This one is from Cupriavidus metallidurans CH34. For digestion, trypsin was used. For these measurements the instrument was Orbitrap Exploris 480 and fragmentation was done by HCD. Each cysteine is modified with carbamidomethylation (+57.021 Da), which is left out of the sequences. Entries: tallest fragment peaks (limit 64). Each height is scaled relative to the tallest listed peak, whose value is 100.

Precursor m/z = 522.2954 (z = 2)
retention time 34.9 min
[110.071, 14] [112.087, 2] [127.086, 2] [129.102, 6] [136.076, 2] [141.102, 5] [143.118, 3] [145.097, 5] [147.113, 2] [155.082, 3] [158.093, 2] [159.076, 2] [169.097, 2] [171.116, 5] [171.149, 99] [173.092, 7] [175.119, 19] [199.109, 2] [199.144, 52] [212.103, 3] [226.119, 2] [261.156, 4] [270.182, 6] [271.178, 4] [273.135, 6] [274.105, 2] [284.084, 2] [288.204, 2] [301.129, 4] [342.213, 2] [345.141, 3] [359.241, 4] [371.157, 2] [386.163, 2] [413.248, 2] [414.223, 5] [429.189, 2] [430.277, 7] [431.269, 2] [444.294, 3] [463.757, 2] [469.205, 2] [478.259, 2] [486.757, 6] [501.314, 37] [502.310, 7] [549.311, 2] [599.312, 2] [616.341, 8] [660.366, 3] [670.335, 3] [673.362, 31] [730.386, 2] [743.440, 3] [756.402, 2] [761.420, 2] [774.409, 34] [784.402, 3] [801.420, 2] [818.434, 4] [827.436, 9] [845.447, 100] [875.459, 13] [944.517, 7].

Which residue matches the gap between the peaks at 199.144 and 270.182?
The observed gap, 71.038, agrees with the residue mass of alanine (A), 71.037.

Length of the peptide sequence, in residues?
Residue count: 11.

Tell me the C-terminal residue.
Arginine (R)

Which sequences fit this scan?
VVATGDAAALR
Confidence: confident, 99%

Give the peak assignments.
y9: 845.447
a2: 171.149
b2: 199.144
y5: 501.314
y8: 774.409
y7: 673.362
y1: 175.119
y9-H2O: 827.436
y6: 616.341
internal AT: 173.092
y4: 430.277
y10: 944.517
b3: 270.182
y9-H2O++: 414.223
internal AT-CO: 145.097
y3: 359.241
y2-NH3: 271.178
internal AT-H2O: 155.082
internal ATGD: 345.141
y10-H2O++: 463.757
y3-NH3: 342.213
internal TGD: 274.105
internal TG: 159.076
y2: 288.204
y6-NH3: 599.312
R-NH3 immonium: 112.087
y4-NH3: 413.248
y1-NH3: 158.093

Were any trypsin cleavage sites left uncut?
Missed cleavages: none.